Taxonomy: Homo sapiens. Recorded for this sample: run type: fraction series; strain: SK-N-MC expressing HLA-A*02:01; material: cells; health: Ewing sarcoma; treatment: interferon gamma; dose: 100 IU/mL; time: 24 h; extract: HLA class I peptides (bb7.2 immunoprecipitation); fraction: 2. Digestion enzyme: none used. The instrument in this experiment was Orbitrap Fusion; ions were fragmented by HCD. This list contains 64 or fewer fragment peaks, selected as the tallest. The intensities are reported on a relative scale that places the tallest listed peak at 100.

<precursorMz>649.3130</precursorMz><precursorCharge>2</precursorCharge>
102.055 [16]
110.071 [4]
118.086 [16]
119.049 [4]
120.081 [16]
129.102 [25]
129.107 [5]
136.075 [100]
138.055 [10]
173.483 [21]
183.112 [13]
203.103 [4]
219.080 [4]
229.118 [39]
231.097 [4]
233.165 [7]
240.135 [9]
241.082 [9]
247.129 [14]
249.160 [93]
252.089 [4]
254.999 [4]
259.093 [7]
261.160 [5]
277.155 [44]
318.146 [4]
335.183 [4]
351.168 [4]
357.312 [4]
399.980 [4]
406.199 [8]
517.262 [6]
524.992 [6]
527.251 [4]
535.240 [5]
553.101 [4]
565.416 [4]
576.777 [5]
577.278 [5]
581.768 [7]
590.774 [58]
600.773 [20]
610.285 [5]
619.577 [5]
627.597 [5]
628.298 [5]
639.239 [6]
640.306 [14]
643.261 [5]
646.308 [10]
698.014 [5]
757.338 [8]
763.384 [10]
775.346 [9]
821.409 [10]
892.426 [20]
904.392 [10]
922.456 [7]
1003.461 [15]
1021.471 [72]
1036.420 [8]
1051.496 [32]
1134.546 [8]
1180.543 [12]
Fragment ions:
ion	m/z
immonium E	102.055
y1	118.086
immonium Y	136.075
internal TT	203.103
y2-H2O	229.118
internal TE	231.097
internal EE-H2O	241.082
y2	247.129
a2	249.160
internal EE	259.093
b2	277.155
b3	406.199
b4	535.240
b10-H2O++	581.768
b10++	590.774
precursor-H2O++	640.306
b5-NH3	646.308
y7	763.384
b7	821.409
y8	892.426
b8	922.456
y9-H2O	1003.461
y9	1021.471
b9	1051.496
y10	1134.546
b10	1180.543
Sequence: YLEEKGTTEEV
Confidence: secure
Not ruled out: none
Chemical formula: C56H88N12O23
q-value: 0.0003
Precursor neutral mass: 1296.611 Da
Order taken from the database: K5-T7